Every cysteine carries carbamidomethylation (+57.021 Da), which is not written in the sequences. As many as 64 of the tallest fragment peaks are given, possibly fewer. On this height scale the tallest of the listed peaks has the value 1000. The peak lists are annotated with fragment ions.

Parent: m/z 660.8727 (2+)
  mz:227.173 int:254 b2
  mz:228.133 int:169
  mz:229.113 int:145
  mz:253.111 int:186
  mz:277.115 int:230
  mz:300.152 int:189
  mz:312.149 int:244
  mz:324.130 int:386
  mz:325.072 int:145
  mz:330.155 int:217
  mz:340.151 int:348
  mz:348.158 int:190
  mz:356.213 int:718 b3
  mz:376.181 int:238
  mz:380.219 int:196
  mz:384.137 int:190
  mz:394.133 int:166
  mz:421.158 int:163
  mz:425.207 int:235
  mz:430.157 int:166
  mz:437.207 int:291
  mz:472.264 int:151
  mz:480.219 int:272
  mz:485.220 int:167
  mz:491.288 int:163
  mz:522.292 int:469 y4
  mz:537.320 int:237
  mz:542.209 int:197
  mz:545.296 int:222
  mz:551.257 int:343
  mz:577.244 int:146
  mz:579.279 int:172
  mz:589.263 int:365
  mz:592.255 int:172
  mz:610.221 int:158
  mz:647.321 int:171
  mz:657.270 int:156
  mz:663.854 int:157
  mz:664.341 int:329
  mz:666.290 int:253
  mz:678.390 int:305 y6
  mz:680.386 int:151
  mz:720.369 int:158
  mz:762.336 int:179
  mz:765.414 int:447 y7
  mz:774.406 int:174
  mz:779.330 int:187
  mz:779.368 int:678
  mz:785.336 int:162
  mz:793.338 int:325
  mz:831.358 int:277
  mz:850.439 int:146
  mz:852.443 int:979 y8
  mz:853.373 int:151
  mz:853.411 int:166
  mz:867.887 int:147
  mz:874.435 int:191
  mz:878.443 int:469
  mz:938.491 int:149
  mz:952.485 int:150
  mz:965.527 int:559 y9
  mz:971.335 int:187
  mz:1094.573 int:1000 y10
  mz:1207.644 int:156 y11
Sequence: ILEISSGVFEVK [secure, 99%]
Formula: C61H101N13O19 | Error: -2.1 ppm | Bonds covered: 7 of 11 | Protein: Heat shock 70 kDa protein 9, mitochondrial (HSP70-9, Q8GUM2) | Position in protein: 252-263 | Taxon: Arabidopsis thaliana | Peptide ends: one end was not made by the enzyme | Order not shown by the fragments: G7-V8, F9-K12

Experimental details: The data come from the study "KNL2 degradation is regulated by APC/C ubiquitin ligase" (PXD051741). Sampled organism(s): Arabidopsis thaliana. The sample: extract: IgG bead affinity purification, in-gel tryptic digest. The digestion used trypsin. What were the spectra measured on? maXis.